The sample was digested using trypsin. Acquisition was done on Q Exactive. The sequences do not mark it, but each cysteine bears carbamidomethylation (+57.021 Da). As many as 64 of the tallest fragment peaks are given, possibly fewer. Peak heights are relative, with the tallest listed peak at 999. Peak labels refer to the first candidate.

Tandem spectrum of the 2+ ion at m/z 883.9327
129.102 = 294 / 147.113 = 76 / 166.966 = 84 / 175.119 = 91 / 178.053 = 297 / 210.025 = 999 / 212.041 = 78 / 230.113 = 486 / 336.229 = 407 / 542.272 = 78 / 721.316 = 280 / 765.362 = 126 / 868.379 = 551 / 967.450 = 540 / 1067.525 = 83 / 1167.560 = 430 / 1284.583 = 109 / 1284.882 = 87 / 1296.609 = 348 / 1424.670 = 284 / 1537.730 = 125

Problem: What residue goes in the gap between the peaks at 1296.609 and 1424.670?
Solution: The gap amounts to 128.061; the matching residue is glutamine (Q) at residue mass 128.059.

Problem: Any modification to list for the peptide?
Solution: None to report.

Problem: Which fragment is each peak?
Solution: 175.119 = y1, 230.113 = b2, 721.316 = y7, 868.379 = y8, 967.450 = y9, 1167.560 = y11, 1296.609 = y12, 1424.670 = y13, 1537.730 = y14

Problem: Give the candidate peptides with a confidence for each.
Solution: TQLQETVVFGDETSGR (0.99)

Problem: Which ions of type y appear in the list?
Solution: y1, y7, y8, y9, y11, y12, y13 and y14.

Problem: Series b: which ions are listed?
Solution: b2.

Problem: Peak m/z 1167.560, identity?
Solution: The signal at m/z 1167.560 is annotated y11: the last 11 residues (TVVFGDETSGR), charge 1+.

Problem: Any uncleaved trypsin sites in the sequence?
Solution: None.